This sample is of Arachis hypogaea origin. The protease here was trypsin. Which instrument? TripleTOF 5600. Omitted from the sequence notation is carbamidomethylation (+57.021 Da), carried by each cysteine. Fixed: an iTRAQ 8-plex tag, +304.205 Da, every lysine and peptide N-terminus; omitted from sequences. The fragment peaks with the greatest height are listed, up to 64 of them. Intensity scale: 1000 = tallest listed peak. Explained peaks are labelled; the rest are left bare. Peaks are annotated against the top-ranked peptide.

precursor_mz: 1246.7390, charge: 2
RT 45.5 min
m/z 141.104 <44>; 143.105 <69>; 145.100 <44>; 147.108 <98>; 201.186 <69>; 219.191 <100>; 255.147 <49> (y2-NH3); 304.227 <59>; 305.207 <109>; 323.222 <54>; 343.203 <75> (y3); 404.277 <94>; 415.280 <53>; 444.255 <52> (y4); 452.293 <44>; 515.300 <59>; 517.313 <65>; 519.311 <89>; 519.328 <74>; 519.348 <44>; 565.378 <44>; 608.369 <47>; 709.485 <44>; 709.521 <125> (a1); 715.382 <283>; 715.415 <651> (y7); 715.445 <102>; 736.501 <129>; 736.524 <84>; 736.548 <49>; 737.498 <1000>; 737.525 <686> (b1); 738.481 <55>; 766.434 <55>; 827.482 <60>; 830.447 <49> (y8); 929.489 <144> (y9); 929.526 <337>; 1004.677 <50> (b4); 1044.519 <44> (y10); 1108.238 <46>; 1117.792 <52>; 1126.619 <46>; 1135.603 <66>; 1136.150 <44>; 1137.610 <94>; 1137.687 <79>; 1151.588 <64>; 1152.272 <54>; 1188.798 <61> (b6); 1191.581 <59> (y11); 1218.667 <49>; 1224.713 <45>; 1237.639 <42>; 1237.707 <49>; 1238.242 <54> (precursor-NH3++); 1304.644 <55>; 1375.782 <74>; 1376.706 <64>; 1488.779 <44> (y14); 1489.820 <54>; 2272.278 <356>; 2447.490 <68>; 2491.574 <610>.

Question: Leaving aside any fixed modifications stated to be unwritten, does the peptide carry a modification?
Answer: Modifications to report: none.

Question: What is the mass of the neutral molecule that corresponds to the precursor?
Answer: Multiplying (m/z − 1.00728) by 2 gives a neutral mass of 2491.463 Da.

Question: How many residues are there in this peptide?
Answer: 18 residues in total.

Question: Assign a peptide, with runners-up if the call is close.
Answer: KPGLIALFDVDGTLTAPR (0.99)

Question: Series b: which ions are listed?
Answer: b1, b4 and b6.

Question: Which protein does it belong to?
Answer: Phosphomannomutase (A0A1N7TA48), residues 5 to 22 (shared; other genes: 2).